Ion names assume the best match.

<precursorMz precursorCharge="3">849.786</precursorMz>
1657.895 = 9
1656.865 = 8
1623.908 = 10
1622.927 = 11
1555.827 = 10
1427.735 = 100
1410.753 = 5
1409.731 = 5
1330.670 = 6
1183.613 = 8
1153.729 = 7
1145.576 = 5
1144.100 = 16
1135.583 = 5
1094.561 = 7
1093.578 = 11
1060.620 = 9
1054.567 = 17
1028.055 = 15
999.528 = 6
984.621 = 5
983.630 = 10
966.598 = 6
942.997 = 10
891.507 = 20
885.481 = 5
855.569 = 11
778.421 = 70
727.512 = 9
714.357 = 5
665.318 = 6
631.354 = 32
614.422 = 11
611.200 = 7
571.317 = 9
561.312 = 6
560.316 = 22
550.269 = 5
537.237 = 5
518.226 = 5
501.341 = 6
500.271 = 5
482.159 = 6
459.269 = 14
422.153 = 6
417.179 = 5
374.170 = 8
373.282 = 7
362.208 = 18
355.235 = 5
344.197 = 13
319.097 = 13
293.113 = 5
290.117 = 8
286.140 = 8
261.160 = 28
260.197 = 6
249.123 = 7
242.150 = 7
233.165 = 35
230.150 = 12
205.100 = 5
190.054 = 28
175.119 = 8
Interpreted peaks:
175.119 y1+
459.269 y4+
560.316 y5+
631.354 y6+
778.421 y7+
891.507 y8+
1054.567 y9+
1183.613 y10+
1330.670 y11+
1427.735 y12+
1555.827 y13+
885.481 y15++
942.997 y16++
999.528 y17++
1028.055 y18++
1093.578 y19++
1144.100 y20++
261.160 b2+
362.208 b3+
550.269 b5+
1409.731 y12-H2O+
1135.583 y20-NH3++
344.197 b3-H2O+
233.165 a2+
230.150 int. TK
249.123 int. FT
286.140 int. GID
290.117 int. TMG
293.113 int. EY
374.170 int. PFE
417.179 int. MGID
537.237 int. PFEY
Candidates, best first:
#1 IFTMGIDLTKPFEYLFATGNLR	0.99
Molecular formula: C120H183N27O32S | Calculated mass: 2546.3243 Da | Matched intensity: 68% | Backbone bonds with an ion: 17 of 21 | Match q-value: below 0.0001 | Protein: DNA-directed RNA polymerase I subunit RPA2 (POLR1B, Q9H9Y6) | Residues: 419-440 | Species: Homo sapiens | Residues the ladder does not order: I1-F2, L8-T9, G19-L21

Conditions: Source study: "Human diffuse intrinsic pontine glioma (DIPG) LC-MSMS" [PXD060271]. Sample organism: Homo sapiens. The protease here was trypsin. Run on Q Exactive HF, fragmented with HCD.